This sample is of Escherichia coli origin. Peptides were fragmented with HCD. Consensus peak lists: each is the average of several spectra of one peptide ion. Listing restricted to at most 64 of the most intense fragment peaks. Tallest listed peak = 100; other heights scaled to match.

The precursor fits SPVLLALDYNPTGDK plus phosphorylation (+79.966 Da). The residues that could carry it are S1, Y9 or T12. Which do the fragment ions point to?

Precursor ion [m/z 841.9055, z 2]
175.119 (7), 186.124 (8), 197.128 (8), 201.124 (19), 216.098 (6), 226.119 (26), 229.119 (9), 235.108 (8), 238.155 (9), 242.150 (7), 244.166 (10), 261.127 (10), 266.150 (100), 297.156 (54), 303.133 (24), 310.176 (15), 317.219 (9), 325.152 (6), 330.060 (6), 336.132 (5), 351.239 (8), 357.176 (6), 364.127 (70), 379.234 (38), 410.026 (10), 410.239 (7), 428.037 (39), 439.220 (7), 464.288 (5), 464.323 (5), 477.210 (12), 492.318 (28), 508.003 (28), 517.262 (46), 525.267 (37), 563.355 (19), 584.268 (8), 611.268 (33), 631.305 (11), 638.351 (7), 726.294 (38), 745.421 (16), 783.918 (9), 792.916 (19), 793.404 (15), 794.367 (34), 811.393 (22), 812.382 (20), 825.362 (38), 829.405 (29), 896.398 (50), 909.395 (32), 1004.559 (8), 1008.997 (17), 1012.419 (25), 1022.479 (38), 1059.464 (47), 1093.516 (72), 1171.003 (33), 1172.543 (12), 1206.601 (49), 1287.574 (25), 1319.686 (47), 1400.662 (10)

The modified residue is S1: S(ph)PVLLALDYNPTGDK. A fit to b3 at 364.127, y10 at 1093.516 and y11 at 1206.601 is obtained with S1 and not with Y9. On the basis of b3 at 364.127, y10 at 1093.516 and y11 at 1206.601, the site that fits is S1, not T12.

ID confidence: 99%
Interpreted peaks: b3-H3PO4 266.150; y10 1093.516; b3 364.127; y11 1206.601; y12 1319.686; y5 517.262; b4-H3PO4 379.234; y9 1022.479; y7 794.367; y8 909.395; b5-H3PO4 492.318; prec-H3PO4^2+ 792.916; internal LD-CO 201.124; b6-H3PO4 563.355; prec-H3PO4^2+ 13C 793.404; b4 477.210; y6 631.305; internal LD 229.119; internal PV 197.128; a3 336.132